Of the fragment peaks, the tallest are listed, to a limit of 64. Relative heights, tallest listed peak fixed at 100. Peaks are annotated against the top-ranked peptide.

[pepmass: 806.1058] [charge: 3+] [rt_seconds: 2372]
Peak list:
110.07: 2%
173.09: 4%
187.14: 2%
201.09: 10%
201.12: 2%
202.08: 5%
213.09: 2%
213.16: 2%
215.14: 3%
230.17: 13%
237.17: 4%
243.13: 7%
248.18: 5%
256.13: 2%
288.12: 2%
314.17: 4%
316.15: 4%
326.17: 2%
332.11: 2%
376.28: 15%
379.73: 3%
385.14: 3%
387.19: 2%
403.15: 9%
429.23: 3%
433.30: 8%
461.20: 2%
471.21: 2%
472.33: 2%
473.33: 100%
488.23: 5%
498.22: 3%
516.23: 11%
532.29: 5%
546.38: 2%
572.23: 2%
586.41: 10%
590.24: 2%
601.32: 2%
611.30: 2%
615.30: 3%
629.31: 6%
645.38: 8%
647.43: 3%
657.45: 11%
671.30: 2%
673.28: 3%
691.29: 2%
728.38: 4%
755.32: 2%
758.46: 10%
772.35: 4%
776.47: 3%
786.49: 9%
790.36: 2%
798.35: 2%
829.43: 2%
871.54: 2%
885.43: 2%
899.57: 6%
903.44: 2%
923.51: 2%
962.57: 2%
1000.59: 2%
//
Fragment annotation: 376.28 = y1 +K[TMT6plex]; 473.33 = y2 +P; 237.17 = y2(2+); 586.41 = y3 +L; 657.45 = y4 +A; 786.49 = y5 +E; 899.57 = y6 +I; 201.09 = b2 +AE; 288.12 = b3 +S; 403.15 = b4 +D; 516.23 = b5 +I; 629.31 = b6 +I; 728.38 = b7 +V; 829.43 = b8 +T; 385.14 = b4-H2O; 498.22 = b5-H2O; 611.30 = b6-H2O; 173.09 = a2; 488.23 = a5; 601.32 = a6; 201.12 = internal VT; 213.16 = internal IV; 215.14 = internal IE-CO; 243.13 = internal IE; 314.17 = internal IEA; 316.15 = internal SDI; 332.11 = internal ESD; 429.23 = internal SDII; 230.17 = whole tag
Proposed peptides:
- AESDIIVTSSNAETVIEALPK[TMT6plex], 99%
Modifications: a TMT 6/10/11-plex tag on K21
Calculated mass: 2415.2947 Da
Explained intensity: 72%
Bond coverage: 13 of 20
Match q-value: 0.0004

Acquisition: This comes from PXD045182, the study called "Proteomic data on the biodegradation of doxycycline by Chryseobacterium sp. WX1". Taxonomy: Chryseobacterium sp. P567. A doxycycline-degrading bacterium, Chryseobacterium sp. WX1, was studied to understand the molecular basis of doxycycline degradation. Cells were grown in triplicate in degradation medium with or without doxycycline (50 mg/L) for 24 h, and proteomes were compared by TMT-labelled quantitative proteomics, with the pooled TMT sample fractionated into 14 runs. Experimental condition: strain: WX1; material: cells; time: 24 h; medium: doxycycline degradation medium. Proteins were subjected to digestion with trypsin. These are HCD spectra acquired on Orbitrap Exploris 480.